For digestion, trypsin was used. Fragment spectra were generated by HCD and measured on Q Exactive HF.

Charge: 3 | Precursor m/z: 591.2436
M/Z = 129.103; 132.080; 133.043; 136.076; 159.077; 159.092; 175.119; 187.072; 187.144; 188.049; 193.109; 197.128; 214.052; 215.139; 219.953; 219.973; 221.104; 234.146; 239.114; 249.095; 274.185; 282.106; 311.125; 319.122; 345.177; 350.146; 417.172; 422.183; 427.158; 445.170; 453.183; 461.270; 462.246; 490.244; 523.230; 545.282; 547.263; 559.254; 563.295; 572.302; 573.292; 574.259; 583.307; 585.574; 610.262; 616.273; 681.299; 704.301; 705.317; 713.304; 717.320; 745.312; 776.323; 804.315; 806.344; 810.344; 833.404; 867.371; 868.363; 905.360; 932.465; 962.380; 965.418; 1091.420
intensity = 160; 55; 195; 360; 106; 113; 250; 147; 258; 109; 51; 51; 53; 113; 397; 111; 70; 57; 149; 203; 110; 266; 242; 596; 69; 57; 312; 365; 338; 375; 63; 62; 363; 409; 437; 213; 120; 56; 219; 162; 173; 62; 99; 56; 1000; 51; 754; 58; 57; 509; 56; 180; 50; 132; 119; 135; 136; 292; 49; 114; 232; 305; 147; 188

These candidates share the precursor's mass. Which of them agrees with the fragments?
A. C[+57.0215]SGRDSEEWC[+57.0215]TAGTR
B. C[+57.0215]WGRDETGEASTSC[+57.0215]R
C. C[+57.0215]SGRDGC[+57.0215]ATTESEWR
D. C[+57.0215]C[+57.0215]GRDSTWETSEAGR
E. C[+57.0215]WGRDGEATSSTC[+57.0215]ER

Answer B: C[+57.0215]WGRDETGEASTSC[+57.0215]R. Count the b and y ions that match: 2 for A, 14 for B, 3 for C, 2 for D and 3 for E.

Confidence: very strong
Labelled peaks: y1 +R = 175.119; y3 +SC[+57.0215] = 422.183; y4 +T = 523.230; y5 +S = 610.262; y6 +A = 681.299; y7 +E = 810.344; y8 +G = 867.371; y13(2+) = 713.304; y14(2+) +W = 806.344; b6 = 804.315; b7 +T = 905.360; b7(2+) = 453.183; b8 +G = 962.380; b9 +E = 1091.420; y13-H2O(2+) = 704.301; a1 = 133.043; a2 = 319.122; internal TG = 159.077; internal GE = 187.072; immonium W = 159.092